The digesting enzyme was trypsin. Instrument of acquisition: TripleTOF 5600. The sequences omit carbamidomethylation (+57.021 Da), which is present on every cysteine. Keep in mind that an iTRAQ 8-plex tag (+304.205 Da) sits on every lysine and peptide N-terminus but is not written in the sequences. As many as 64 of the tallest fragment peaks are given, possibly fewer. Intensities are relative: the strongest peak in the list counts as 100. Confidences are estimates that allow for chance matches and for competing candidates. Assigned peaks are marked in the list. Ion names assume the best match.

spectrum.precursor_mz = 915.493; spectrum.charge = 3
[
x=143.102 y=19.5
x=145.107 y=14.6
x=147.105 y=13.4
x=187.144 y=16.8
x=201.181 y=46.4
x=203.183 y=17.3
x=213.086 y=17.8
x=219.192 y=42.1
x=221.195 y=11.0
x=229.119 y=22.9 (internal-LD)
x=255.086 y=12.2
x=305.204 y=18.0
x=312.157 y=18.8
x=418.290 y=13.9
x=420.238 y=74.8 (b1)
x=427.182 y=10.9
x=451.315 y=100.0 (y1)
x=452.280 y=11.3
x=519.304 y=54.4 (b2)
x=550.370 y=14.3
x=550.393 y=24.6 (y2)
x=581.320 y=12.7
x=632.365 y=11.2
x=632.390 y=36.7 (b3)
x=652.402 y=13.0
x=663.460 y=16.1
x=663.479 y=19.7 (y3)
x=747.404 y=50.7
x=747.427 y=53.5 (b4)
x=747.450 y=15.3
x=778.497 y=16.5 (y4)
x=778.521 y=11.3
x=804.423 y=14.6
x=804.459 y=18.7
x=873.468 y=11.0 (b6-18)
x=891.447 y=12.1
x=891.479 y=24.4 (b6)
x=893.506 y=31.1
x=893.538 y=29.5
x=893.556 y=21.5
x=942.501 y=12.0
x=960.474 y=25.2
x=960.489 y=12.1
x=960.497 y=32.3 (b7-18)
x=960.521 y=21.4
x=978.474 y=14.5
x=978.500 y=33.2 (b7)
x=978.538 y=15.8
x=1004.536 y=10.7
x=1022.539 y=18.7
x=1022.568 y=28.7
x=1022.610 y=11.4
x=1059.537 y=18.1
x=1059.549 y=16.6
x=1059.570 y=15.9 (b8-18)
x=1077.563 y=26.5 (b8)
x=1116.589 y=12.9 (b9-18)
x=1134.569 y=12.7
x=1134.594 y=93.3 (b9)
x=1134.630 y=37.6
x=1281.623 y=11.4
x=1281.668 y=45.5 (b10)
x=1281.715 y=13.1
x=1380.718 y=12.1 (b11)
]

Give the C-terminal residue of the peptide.
Lysine, i.e. K.

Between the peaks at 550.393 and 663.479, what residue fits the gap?
Taking the difference yields 113.086, in agreement with leucine or isoleucine (L/I), residue mass 113.084.

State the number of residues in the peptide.
Length: 20 residues.

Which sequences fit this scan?
DVLDGSSVGFVETLENDLVK
Conf.: 99%

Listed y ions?
y1, y2, y3 and y4.

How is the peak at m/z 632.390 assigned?
The peak at m/z 632.390 is assigned to b3, which represents the first 3 residues (DVL), charge 1+.

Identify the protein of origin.
2,3-bisphosphoglycerate-independent phosphoglycerate mutase (Ahy_B04g071677, A0A444ZLA4), residues 171 to 190.